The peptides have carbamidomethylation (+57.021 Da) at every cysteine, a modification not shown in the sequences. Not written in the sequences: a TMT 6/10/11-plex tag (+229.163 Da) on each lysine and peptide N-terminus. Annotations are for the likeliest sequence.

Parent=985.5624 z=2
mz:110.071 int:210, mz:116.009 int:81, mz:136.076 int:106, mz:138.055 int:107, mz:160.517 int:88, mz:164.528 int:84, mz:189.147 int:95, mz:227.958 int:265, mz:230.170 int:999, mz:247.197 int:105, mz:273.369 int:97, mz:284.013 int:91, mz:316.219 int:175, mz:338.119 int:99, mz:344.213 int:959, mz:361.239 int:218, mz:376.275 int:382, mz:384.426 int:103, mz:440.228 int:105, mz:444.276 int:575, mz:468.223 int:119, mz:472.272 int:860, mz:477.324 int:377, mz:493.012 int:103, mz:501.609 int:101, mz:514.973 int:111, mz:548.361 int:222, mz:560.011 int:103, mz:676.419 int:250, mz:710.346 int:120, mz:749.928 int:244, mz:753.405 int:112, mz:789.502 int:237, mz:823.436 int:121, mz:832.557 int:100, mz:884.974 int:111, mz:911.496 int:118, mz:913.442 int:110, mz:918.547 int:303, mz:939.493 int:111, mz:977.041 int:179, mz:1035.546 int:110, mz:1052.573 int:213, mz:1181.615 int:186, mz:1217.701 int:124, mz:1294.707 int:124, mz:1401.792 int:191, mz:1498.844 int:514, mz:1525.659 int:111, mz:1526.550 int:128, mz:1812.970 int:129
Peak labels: 230.170: whole tag | 344.213: b1 | 472.272: b2 | 444.276: a2 | 1498.844: y11 | 376.275: y1 | 477.324: y2 | 918.547: y6 | 676.419: y4 | 749.928: y11^2 | 789.502: y5 | 548.361: y3 | 1052.573: b7 | 1401.792: y10 | 1181.615: b8 | 977.041: precursor-NH3^2 | 316.219: a1 | 1217.701: y8 | 1294.707: b9 | 710.346: internal-PPSWLE | 468.223: internal-PPSW | 911.496: a6 | 753.405: b5 | 939.493: b6 | 1035.546: b7-NH3
Match: NQPPSWLELQATK (99%)
Calculated monoisotopic mass: 1969.1039 Da
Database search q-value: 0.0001
Organism: Drosophila melanogaster
Order not fixed by the main ion series: P4-S5

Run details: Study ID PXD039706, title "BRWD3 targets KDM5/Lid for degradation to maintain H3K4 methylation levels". The analysed material came from Drosophila melanogaster. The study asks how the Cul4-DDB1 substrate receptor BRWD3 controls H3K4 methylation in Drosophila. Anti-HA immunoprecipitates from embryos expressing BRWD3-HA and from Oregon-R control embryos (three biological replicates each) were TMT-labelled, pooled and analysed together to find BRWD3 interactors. Recorded for this sample: material: embryos; time: 18-24 h after egg laying; extract: anti-HA immunoprecipitation; mixed conditions: BRWD3-HA IP and Oregon-R control IP, 3 replicates each. Digestion was done with trypsin. Spectra from Orbitrap Fusion, fragmentation method HCD.